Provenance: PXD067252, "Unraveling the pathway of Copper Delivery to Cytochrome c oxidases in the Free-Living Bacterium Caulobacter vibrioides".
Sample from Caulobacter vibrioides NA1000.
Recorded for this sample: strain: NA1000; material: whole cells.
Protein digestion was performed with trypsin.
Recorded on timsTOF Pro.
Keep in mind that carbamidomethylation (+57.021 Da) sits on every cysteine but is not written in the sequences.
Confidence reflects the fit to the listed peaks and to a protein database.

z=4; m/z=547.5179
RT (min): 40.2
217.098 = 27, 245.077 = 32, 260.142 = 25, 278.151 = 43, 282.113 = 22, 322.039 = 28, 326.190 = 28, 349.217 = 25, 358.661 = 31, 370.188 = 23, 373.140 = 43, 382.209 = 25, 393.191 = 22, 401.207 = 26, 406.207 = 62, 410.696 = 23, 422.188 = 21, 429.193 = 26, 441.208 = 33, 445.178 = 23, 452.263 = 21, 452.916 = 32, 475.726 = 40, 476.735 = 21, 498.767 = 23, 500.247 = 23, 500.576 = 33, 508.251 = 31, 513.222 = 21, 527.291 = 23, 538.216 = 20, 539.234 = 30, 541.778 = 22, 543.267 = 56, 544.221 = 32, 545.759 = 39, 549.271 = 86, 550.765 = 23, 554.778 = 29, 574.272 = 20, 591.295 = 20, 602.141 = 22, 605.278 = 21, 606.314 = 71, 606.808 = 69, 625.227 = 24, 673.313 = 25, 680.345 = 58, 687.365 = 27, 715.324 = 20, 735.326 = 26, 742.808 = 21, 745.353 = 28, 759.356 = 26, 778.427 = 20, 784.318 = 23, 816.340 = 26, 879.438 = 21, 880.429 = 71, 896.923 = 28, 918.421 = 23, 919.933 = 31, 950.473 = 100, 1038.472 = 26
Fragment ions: 278.151 y2 +MK, 406.207 y4 +GA, 543.267 y5 +H, 879.438 y8 +QAH, 950.473 y9 +A, 475.726 y9^2, 549.271 y10^2 +F, 759.356 y13^2 +CFL, 429.193 b4, 919.933 b17^2, 260.142 y2-H2O, 539.234 b6-H2O
Peptide call: ALDEAGICFLFAQAHHGAMK
Probability: 90%
Competing matches: none in contention
Precursor mass error: +1.1 ppm | Share of listed intensity explained: 27% | Bonds covered: 9 of 19 | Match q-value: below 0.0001 | Source protein: Anthranilate phosphoribosyltransferase (trpD, B8GWP8) | Protein's organism: Caulobacter vibrioides | Order not shown by the fragments: A1-E4, A5-I7, C8-L10, Q13-H15, M19-K20